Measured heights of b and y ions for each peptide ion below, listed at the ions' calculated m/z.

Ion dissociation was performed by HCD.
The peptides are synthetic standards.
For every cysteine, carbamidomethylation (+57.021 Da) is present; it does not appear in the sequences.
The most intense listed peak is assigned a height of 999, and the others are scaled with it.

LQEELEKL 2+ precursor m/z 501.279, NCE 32
(132.102 | 270) y1
(242.150 | 679) b2
(260.197 | 799) y2
(389.239 | 300) y3
(435.732 | 300) b7²⁺
(500.235 | 150) b4
(502.324 | 250) y4
(631.366 | 180) y5
(760.409 | 999) y6
(870.457 | 150) b7
(888.467 | 250) y7

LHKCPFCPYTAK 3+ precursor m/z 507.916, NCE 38
(147.113 | 350) y1
(218.150 | 230) y2
(251.150 | 589) b2
(270.142 | 60) b4²⁺
(290.160 | 130) y5²⁺
(318.668 | 80) b5²⁺
(319.198 | 490) y3
(370.176 | 40) y6²⁺
(379.245 | 60) b3
(392.202 | 70) b6²⁺
(472.217 | 40) b7²⁺
(482.261 | 250) y4
(492.236 | 40) y8²⁺
(520.744 | 20) b8²⁺
(539.276 | 200) b4
(572.252 | 10) y9²⁺
(579.314 | 999) y5
(602.276 | 20) b9²⁺
(636.299 | 20) y10²⁺
(704.829 | 30) y11²⁺
(739.344 | 280) y6
(783.397 | 40) b6
(886.413 | 60) y7
(943.428 | 30) b7
(983.466 | 180) y8
(1143.496 | 70) y9

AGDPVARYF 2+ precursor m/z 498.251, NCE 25
(129.066 | 50) b2
(166.086 | 30) y1
(244.093 | 170) b3
(329.150 | 20) y2
(341.146 | 20) b4
(376.708 | 999) y6²⁺
(415.711 | 10) b8²⁺
(434.222 | 110) y7²⁺
(440.214 | 30) b5
(485.251 | 40) y3
(511.251 | 10) b6
(556.288 | 190) y4
(655.356 | 110) y5
(667.352 | 20) b7
(752.409 | 340) y6
(830.416 | 20) b8
(867.436 | 30) y7
(924.457 | 30) y8

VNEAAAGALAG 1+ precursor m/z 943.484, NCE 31
(214.119 | 340) b2
(260.160 | 70) y3
(343.161 | 480) b3
(414.198 | 430) b4
(485.235 | 480) b5
(556.273 | 380) b6
(613.294 | 490) b7
(684.331 | 999) b8
(797.415 | 340) b9

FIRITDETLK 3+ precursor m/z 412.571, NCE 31
(147.113 | 330) y1
(209.134 | 60) b3²⁺
(260.197 | 150) y2
(261.160 | 40) b2
(265.676 | 10) b4²⁺
(316.200 | 20) b5²⁺
(361.245 | 130) y3
(373.713 | 10) b6²⁺
(417.261 | 170) b3
(488.277 | 629) y8²⁺
(490.287 | 170) y4
(530.345 | 60) b4
(544.819 | 999) y9²⁺
(605.314 | 160) y5
(706.362 | 80) y6
(746.420 | 100) b6
(819.446 | 20) y7
(875.462 | 40) b7
(976.510 | 30) b8

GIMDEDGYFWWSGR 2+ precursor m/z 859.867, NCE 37
(171.113 | 330) b2
(175.119 | 400) y1
(232.140 | 200) y2
(319.172 | 599) y3
(505.252 | 689) y4
(691.331 | 589) y5
(838.399 | 659) y6
(1001.463 | 160) y7
(1058.484 | 999) y8
(1173.511 | 470) y9
(1302.554 | 310) y10
(1417.581 | 410) y11
(1548.621 | 200) y12

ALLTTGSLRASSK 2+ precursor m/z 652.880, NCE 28
(147.113 | 70) y1
(185.128 | 539) b2
(234.145 | 100) y2
(298.213 | 280) b3
(321.177 | 50) y3
(392.214 | 50) y4
(399.260 | 170) b4
(453.754 | 100) y9²⁺
(504.278 | 579) y10²⁺
(548.315 | 70) y5
(560.820 | 999) y11²⁺
(617.362 | 190) y12²⁺
(661.399 | 70) y6
(748.431 | 130) y7
(805.453 | 579) y8
(906.500 | 729) y9
(913.547 | 40) b9
(984.584 | 20) b10
(1007.548 | 919) y10
(1071.616 | 60) b11
(1120.632 | 320) y11
(1158.648 | 70) b12

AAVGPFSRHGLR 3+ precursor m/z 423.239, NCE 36
(143.081 | 210) b2
(175.119 | 420) y1
(241.645 | 10) y4²⁺
(242.150 | 20) b3
(288.203 | 20) y2
(345.224 | 100) y3
(363.212 | 50) y6²⁺
(436.746 | 180) y7²⁺
(482.283 | 220) y4
(485.272 | 300) y8²⁺
(513.783 | 999) y9²⁺
(563.317 | 490) y10²⁺
(598.836 | 110) y11²⁺
(969.538 | 20) y8

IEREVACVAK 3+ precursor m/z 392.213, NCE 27
(147.113 | 100) y1
(218.150 | 140) y2
(239.128 | 20) y4²⁺
(243.134 | 20) b2
(264.642 | 30) b4²⁺
(274.647 | 10) y5²⁺
(314.177 | 20) b5²⁺
(317.218 | 70) y3
(399.235 | 10) b3
(466.753 | 160) y8²⁺
(477.249 | 150) y4
(528.278 | 100) b4
(531.274 | 999) y9²⁺
(548.286 | 160) y5
(627.346 | 90) b5
(647.354 | 10) y6
(698.383 | 60) b6
(858.414 | 30) b7

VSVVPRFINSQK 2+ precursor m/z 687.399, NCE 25
(147.113 | 330) y1
(187.108 | 170) b2
(275.171 | 90) y2
(286.176 | 559) b3
(362.203 | 160) y3
(385.245 | 260) b4
(476.246 | 170) y4
(495.280 | 400) y8²⁺
(544.814 | 280) y9²⁺
(550.317 | 30) b10²⁺
(589.330 | 50) y5
(594.348 | 330) y10²⁺
(637.864 | 390) y11²⁺
(736.399 | 40) y6
(785.467 | 40) b7
(898.551 | 230) b8
(989.553 | 999) y8
(1012.594 | 200) b9
(1088.621 | 180) y9
(1099.626 | 210) b10
(1187.690 | 80) y10
(1227.684 | 340) b11
(1274.722 | 60) y11